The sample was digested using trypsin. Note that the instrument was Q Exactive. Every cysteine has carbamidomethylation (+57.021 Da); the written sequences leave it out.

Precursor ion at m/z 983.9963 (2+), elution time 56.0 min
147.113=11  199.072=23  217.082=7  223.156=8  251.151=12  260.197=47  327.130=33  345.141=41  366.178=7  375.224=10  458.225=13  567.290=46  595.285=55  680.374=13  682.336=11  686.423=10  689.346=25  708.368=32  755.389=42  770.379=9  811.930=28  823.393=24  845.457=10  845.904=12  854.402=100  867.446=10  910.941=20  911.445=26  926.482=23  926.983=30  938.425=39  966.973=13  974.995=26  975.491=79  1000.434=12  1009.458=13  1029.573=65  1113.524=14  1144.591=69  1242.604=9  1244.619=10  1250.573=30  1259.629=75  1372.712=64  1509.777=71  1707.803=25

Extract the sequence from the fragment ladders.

Neutral precursor mass: 1965.978 Da, from m/z 983.9963 at charge 2+.

y series | from C-terminus | start H2O + H+ (19.018):
y1 147.113: +128.095 = K
y2 260.197: +113.084 = L/I
y3 375.224: +115.027 = D
y(n) 689.346: +314.122 = a gap that could be Q + W
y(n) 845.457: +156.111 = R
y(n) 1029.573: +184.116 = a gap that could be A + L/I
y(n) 1144.591: +115.018 = D
y(n) 1259.629: +115.038 = D
y(n) 1372.712: +113.083 = L/I
y(n) 1509.777: +137.065 = H
Between the last y ion and the whole peptide (MH+): 457.21 = a gap that this step does not resolve

With a proton (1.007) as the starting point, the b ladder from the N-terminus reads:
b2 217.082: +216.075 = a gap that could be D + T, or E + S
b3 345.141: +128.059 = Q
b4 458.225: +113.084 = L/I
b5 595.285: +137.060 = H
b6 708.368: +113.083 = L/I
b7 823.393: +115.025 = D
b8 938.425: +115.032 = D
b9 1009.458: +71.033 = A
b(n) 1707.803: +698.345 = a gap that this step does not resolve
The whole peptide (MH+ - H2O) lies 241.17 above the last b ion, matching a gap that could be K + L/I

Between the cleavages of b 1009.458 and y 845.457, by the precursor mass: 113.08 = L/I

These singly charged ions give only part of the sequence: <216.075>QLHLDDALR<314.122>DLK. Mass does not tell L from I, so L stands for either.

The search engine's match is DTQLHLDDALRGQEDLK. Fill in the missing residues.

DT accounts for the 216.075 gap (calc. 216.075).
GQE accounts for the 314.122 gap (calc. 314.123).
Total: 1965.976 Da calculated, 1965.978 Da from the precursor.

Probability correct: 0.99
Peak annotations: y1 +K = 147.113, y2 +L = 260.197, y3 +D = 375.224, y6 +GQE = 689.346, y7 +R = 845.457, y9 +AL = 1029.573, y10 +D = 1144.591, y11 +D = 1259.629, y12 +L = 1372.712, y13 +H = 1509.777, y13 2+ = 755.389, y14 2+ +L = 811.930, y16 2+ +TQ = 926.482, b2 +DT = 217.082, b3 +Q = 345.141, b4 +L = 458.225, b5 +H = 595.285, b6 +L = 708.368, b7 +D = 823.393, b8 +D = 938.425, b9 +A = 1009.458, b15 = 1707.803, b15 2+ = 854.402, b16 2+ +L = 910.941, y11-NH3 = 1242.604, y15-NH3 2+ = 867.446, b2-H2O = 199.072, b3-H2O = 327.130, a5 = 567.290, a6 = 680.374, p-H2O 2+ = 974.995, p-NH3 2+ = 975.491, int LH-CO = 223.156, int LH = 251.151, int HLD = 366.178, b16 2+ M+1 = 911.445, y16 2+ M+1 = 926.983